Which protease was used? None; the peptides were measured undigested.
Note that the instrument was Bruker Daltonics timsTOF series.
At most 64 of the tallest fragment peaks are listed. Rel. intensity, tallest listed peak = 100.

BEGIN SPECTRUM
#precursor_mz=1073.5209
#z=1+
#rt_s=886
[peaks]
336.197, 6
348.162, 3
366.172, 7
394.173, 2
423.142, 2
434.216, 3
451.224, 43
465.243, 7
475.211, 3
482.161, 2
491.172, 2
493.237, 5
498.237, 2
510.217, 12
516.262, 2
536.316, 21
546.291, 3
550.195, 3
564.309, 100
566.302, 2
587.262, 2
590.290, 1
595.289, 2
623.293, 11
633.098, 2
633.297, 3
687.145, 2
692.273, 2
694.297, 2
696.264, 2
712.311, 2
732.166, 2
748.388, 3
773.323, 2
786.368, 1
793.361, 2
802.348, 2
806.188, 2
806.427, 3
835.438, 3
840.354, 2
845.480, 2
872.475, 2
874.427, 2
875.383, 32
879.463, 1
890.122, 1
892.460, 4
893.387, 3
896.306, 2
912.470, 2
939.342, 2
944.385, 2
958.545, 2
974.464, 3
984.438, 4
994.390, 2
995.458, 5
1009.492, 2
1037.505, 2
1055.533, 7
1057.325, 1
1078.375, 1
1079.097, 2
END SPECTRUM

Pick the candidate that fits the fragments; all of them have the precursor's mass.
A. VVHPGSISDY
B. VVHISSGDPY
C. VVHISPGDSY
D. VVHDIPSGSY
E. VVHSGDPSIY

Option D, VVHDIPSGSY. The matched b and y ions number 4 for A, 6 for B, 5 for C, 9 for D and 5 for E.

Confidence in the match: 99%
Peaks accounted for: b3 at 336.20, HDI internal at 366.17, b4 at 451.22, VHDI internal at 465.24, y5 at 510.22, a5 at 536.32, b5-H2O at 546.29, b5 at 564.31, y6 at 623.29, b7 at 748.39, b9-H2O at 874.43, y8 at 875.38, b9 at 892.46, y9 at 974.46, p-H2O at 1055.53